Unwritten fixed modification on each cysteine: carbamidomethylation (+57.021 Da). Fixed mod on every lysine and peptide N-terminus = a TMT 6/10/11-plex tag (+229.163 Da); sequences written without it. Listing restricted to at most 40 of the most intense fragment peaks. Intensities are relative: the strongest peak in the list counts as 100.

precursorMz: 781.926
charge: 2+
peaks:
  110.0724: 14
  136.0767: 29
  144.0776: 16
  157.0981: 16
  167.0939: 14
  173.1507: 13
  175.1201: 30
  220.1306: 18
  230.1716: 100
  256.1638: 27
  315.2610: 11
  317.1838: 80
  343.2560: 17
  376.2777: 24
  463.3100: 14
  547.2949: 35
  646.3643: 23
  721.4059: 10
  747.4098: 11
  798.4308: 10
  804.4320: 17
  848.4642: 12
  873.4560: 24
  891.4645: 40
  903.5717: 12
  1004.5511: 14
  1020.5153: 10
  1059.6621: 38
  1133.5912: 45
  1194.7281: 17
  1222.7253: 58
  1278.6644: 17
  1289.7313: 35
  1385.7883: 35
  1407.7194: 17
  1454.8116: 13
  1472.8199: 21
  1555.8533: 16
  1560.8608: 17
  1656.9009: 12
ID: IAEGDFSAPVATR - weak
Precursor neutral mass: 1561.837 Da
Interpreted peaks:
* 175.1201 = y1
* 230.1716 = whole tag
* 315.2610 = a1
* 343.2560 = b1
* 848.4642 = y8
* 1020.5153 = b8

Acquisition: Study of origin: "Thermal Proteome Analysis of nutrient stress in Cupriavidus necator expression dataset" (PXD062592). This sample is of Cupriavidus necator H16 origin. Sample details: strain: H16; material: cells. Digest: trypsin. Acquisition was done on Q Exactive. Note that fragments of known charge are reported as if singly charged.